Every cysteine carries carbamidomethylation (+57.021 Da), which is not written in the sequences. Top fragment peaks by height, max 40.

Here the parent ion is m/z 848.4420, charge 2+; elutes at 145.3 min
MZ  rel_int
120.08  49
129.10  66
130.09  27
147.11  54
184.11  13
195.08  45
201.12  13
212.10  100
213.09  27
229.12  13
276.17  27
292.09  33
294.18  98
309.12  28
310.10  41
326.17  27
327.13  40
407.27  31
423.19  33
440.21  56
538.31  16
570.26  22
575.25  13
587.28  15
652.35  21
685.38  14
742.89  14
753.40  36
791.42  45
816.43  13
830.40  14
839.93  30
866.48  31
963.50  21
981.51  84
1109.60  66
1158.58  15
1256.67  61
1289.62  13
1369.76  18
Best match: NPDLFKDITNMLFK
How sure: 99%
Modifications: none; Molecular formula: C78H122N18O22S; Error: -0.4 ppm; Share of listed intensity explained: 96%; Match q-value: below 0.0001; Protein match: Alpha-1,4 glucan phosphorylase (pygl, A0A8C4IMS3); Protein positions: 792-805; Species: Dicentrarchus labrax; Observed mass: 1694.869 Da
Annotation:
imm. F: 120.08
y1-H2O: 129.10
y1-NH3: 130.09
y1: 147.11
a2: 184.11
b2-NH3: 195.08
int. DL-CO: 201.12
b2: 212.10
int. PD: 213.09
int. DL: 229.12
y2-H2O: 276.17
y2: 294.18
b3-H2O: 309.12
b3-NH3: 310.10
int. PDL: 326.17
b3: 327.13
y3: 407.27
b4-NH3: 423.19
b4: 440.21
y4: 538.31
b5-NH3: 570.26
b5: 587.28
y5: 652.35
y11(2+): 685.38
y12(2+): 742.89
y6: 753.40
y13(2+): 791.42
b7: 830.40
p-NH3(2+): 839.93
y7: 866.48
y8-H2O: 963.50
y8: 981.51
y9: 1109.60
b10: 1158.58
y10: 1256.67
b11: 1289.62
y11: 1369.76

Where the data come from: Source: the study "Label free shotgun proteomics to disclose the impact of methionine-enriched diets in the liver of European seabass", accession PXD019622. The biological source of the sample is Dicentrarchus labrax. Sample conditions: material: liver; time: 85 days of feeding. The proteins underwent trypsin digestion. Spectra from Q Exactive.